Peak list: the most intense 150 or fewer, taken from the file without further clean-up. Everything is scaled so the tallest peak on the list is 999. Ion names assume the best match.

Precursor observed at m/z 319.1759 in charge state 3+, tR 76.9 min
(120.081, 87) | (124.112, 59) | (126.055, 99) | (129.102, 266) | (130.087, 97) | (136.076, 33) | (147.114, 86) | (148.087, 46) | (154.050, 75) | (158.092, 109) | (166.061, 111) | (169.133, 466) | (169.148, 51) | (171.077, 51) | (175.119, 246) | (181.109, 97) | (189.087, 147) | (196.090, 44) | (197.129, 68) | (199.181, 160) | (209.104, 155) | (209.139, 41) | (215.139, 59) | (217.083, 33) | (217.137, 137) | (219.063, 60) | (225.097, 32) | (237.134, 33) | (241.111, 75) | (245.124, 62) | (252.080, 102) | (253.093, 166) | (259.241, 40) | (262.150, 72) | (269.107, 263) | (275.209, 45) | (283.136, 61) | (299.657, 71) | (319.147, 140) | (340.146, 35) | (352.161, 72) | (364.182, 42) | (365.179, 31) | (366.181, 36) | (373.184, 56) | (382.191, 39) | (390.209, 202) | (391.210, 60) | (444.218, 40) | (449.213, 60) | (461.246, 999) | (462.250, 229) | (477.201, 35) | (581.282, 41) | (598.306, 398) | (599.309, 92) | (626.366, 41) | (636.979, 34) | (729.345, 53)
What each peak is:
y1	175.119
y2	262.150
y3	390.209
y4	461.246
y5	598.306
y5^2	299.657
y6	729.345
y6^2	365.179
y1-17	158.092
y2-17	245.124
y3-17	373.184
y4-17	444.218
y5-17	581.282
a2	199.181
internal HA-28	181.109
internal HA	209.104
internal MH-28	241.111
internal MH	269.107
internal MHA	340.146
internal LMH	382.191
y3 13C	391.210
y4 13C	462.250
y5 13C	599.309
Best hit: LLMHAQSR
Conf.: 0.99
Calculated monoisotopic mass: 954.5069 Da; Precursor mass error: -1.1 ppm; Share of listed intensity explained: 54%; Protein match: Nephrocystin 3-like N-terminal domain-containing protein (KXV57_000471, A0A9P8N8D5); Observed mass: 954.506 Da; Residues whose order the peaks leave open: none

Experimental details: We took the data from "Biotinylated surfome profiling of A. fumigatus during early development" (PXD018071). Organism of origin: Aspergillus fumigatus CEA10. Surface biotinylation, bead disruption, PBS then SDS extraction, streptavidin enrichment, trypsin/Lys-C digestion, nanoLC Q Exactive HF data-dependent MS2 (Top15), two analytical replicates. Recorded for this sample: strain: CEA10; extract: SDS buffer extract. Digestion was done with trypsin. The spectra were recorded on Q Exactive HF.